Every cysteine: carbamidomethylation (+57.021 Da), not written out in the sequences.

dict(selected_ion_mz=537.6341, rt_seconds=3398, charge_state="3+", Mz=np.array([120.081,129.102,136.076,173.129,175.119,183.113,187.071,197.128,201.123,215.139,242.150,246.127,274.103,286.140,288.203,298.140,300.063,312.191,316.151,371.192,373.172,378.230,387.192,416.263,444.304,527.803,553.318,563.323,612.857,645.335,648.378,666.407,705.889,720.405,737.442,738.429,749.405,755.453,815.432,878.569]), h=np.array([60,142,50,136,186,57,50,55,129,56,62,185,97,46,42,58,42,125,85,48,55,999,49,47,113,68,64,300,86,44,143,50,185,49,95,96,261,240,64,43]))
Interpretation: ISDAVAALDPVDLRR (confidence 0.99)
Mods: none; Elemental formula: C69H119N21O23; Calculated monoisotopic mass: 1609.8788 Da; Precursor mass error: +1.1 ppm; Explained intensity: 78%; Backbone bonds with an ion: 9 of 14; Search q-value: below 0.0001; Taxon: Mus musculus; Neutral mass: 1609.880 Da
Fragment annotation:
173.13,a_2
175.12,y_1
183.11,b_2-H2O
187.07,int DA
197.13,int PV
201.12,b_2
242.15,int AVA
274.10,int SDA
286.14,int DAV
298.14,b_3-H2O
316.15,b_3
371.19,int AALD
373.17,int SDAV
378.23,y_6++
387.19,b_4
444.30,y_3
527.80,y_9++
563.32,y_10++
612.86,y_11++
648.38,y_12++
705.89,y_13++
737.44,y_6-H2O
738.43,y_6-NH3
749.41,y_14++
755.45,y_6

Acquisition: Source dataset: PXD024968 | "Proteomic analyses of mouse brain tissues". The sample originates from Mus musculus. The protease here was trypsin. For these measurements the instrument was Q Exactive HF and fragmentation was done by HCD.